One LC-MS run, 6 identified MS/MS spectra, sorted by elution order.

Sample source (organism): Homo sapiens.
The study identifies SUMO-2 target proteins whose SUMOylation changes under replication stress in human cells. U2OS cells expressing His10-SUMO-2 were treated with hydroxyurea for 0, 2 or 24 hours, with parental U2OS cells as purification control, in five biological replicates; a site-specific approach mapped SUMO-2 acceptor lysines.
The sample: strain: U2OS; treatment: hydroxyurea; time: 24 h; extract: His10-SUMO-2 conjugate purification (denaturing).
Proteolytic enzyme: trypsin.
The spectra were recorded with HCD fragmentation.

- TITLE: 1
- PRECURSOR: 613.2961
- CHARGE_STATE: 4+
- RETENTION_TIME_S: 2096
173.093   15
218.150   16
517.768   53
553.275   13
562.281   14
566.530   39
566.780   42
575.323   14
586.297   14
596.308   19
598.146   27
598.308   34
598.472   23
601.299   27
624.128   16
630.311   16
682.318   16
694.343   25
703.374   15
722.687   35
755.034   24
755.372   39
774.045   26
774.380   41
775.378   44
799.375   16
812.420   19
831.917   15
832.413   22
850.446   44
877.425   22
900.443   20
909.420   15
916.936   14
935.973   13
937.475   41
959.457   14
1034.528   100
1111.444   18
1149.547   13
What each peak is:
218.150 → y2
575.323 → y5
703.374 → y6
850.446 → y7
937.475 → y8
1034.528 → y9
517.768 → y9++
586.297 → y10++
775.378 → y13++
831.917 → y14++
900.443 → y15++
935.973 → y16++
722.687 → y19+++
755.034 → y20+++
566.530 → y20++++
774.045 → y21+++
566.780 → y20++++ 13C
755.372 → y20+++ 13C
774.380 → y21+++ 13C
832.413 → y14++ 13C
Putative peptide: [Carbamyl]-SGPSAHAHLYSQHPSFQTQQAK
Match probability: 99%
Could also be: n/a
PTMs: carbamylation on the N-terminus; Elemental formula: C106H156N34O34; Share of listed intensity explained: 64%; Backbone bonds with an ion: 14 of 21

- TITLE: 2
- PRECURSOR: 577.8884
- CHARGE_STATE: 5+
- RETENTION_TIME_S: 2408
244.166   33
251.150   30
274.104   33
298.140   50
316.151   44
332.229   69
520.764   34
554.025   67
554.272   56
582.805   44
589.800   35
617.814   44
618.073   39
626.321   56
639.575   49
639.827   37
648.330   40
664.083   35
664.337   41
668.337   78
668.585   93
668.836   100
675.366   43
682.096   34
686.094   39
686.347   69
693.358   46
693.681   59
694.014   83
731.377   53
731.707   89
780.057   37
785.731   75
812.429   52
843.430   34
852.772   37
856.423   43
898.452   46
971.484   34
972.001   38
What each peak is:
332.229 → y3
675.366 → y6
812.429 → y7
971.484 → y16++
693.681 → y17+++
731.377 → y18+++
785.731 → y19+++
274.104 → int ADS
298.140 → int DSL-H2O
316.151 → int DSL
694.014 → y17+++ 13C
731.707 → y18+++ 13C
Putative peptide: [Carbamyl]-TADSLYLHTMERPHLHQHVEDGKK
Match probability: 90%
Could also be: n/a
PTMs: carbamylation on the N-terminus; Elemental formula: C124H193N39O39S; Share of listed intensity explained: 34%; Backbone bonds with an ion: 7 of 23

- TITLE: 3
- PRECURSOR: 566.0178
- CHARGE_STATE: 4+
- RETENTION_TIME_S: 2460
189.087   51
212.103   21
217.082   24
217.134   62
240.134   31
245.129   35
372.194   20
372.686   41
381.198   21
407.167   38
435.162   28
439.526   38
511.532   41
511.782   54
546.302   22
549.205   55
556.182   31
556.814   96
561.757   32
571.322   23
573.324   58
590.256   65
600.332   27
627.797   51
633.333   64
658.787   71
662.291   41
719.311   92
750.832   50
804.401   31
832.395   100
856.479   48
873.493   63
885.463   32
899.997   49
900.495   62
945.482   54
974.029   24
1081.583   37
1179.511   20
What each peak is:
546.302 → y4
633.333 → y5
381.198 → y6++
1179.511 → y10
590.256 → y10++
658.787 → y11++
439.526 → y11+++
435.162 → b4
549.205 → b5
662.291 → b6
719.311 → b7
832.395 → b8
945.482 → b9
627.797 → b12++
750.832 → b14++
372.194 → y6-H2O++
372.686 → y6-NH3++
407.167 → a4
804.401 → a8
189.087 → int SE-CO
217.082 → int SE
Putative peptide: [Gln->pyro-Glu]-QEGHNLGLLHGDMDQSERNK
Match probability: 99%
Could also be: n/a
PTMs: cyclisation to pyroglutamate on the N-terminus; Elemental formula: C92H145N31O34S; Share of listed intensity explained: 54%; Backbone bonds with an ion: 11 of 19

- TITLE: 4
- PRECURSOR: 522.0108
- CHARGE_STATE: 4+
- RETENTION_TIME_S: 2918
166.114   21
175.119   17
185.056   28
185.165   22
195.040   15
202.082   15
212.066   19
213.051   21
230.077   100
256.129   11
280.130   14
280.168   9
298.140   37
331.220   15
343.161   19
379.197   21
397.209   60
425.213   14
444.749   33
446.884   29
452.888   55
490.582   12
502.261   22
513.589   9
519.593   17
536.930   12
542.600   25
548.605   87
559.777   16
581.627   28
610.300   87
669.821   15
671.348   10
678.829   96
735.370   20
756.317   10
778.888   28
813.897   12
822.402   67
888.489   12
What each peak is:
175.119 → y1
331.220 → y2
166.114 → y2++
280.168 → y4++
888.489 → y7
444.749 → y7++
502.261 → y8++
559.777 → y9++
610.300 → y10++
678.829 → y11++
452.888 → y11+++
735.370 → y12++
490.582 → y12+++
778.888 → y13++
519.593 → y13+++
822.402 → y14++
548.605 → y14+++
581.627 → y15+++
230.077 → b2
343.161 → b3
671.348 → y5-NH3
669.821 → y11-H2O++
813.897 → y14-NH3++
212.066 → b2-H2O
213.051 → b2-NH3
425.213 → b8-NH3++
202.082 → a2
Putative peptide: DNLVSSIHTDDSLEVERR
Match probability: 99%
Could also be: n/a
PTMs: none; Elemental formula: C85H141N27O34; Share of listed intensity explained: 75%; Backbone bonds with an ion: 13 of 17

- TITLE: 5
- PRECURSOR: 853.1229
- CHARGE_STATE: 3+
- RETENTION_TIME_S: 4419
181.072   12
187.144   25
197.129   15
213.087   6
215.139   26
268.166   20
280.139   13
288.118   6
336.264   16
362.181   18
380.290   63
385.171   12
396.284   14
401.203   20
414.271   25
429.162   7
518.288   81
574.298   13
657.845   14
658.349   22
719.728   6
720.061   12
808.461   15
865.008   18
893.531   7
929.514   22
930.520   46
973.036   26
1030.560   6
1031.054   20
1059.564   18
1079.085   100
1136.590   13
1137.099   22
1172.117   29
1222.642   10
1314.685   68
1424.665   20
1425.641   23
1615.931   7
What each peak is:
414.271 → y4
574.298 → y5
1615.931 → y15
808.461 → y15++
865.008 → y16++
929.514 → y17++
973.036 → y18++
1030.560 → y19++
1079.085 → y20++
1136.590 → y21++
1172.117 → y22++
1222.642 → y23++
215.139 → b2
401.203 → b4
197.129 → b2-H2O
268.166 → b3-H2O
187.144 → a2
213.087 → int DP
288.118 → int TAD
385.171 → int TADP
429.162 → int PDSE
1137.099 → y21++ 13C
Putative peptide: LTADPDSEIATTSLRVSLLC[Carbamidomethyl]PLGK
Match probability: 90%
Could also be: n/a
PTMs: carbamidomethylation on C20; Elemental formula: C110H189N29O38S; Share of listed intensity explained: 48%; Backbone bonds with an ion: 11 of 23

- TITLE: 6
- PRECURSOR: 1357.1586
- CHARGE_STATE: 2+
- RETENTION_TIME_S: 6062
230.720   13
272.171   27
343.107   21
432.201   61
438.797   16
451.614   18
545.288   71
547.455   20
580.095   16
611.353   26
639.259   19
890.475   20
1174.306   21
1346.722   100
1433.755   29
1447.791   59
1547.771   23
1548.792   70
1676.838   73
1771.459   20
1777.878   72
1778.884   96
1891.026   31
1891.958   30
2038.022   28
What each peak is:
272.171 → y2
432.201 → y3
545.288 → y4
1346.722 → y11
1433.755 → y12
1547.771 → y13
1676.838 → y14
1777.878 → y15
2038.022 → y17
343.107 → b3-H2O
1778.884 → y15 13C
Putative peptide: EC[Carbamidomethyl]AVNTFLTENSPYSLLEVLC[Carbamidomethyl]PR selected as M+1
Match probability: 90%
Could also be: n/a
PTMs: carbamidomethylation on C2 and carbamidomethylation on C21; Elemental formula: C118H186N30O39S2; Share of listed intensity explained: 61%; Backbone bonds with an ion: 9 of 22